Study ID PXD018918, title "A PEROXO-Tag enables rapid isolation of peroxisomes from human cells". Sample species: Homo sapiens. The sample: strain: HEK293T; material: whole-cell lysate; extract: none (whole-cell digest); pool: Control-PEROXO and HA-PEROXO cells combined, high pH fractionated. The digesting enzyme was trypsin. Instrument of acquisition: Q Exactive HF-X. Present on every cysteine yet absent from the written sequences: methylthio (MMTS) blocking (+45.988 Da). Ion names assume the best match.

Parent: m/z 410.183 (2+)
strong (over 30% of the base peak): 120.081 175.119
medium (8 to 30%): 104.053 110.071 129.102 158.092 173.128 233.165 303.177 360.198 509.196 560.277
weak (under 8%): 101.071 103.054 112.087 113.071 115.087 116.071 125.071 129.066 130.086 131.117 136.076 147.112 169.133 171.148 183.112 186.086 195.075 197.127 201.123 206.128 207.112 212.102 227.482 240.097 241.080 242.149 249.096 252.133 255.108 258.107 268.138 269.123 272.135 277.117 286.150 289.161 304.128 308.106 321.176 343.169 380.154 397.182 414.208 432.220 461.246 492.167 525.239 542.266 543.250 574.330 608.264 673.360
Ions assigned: y(1) +R at 175.119, y(2) +N at 289.161, y(3) +A at 360.198, y(4) +C at 509.196, y(5) +V at 608.264, b(2) +NP at 212.102, y(1)-17 at 158.092, y(2)-17 at 272.135, y(3)-17 at 343.169, y(4)-17 at 492.167, b(2)-17 at 195.075, imm R-17 at 112.087
Candidate sequences:
1. NPVCANR	0.99
Elemental formula: C31H54N12O10S2 | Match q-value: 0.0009 | Protein: DNA replication licensing factor MCM6 (MCM6, Q14566) | Residues the ladder does not order: N1-P2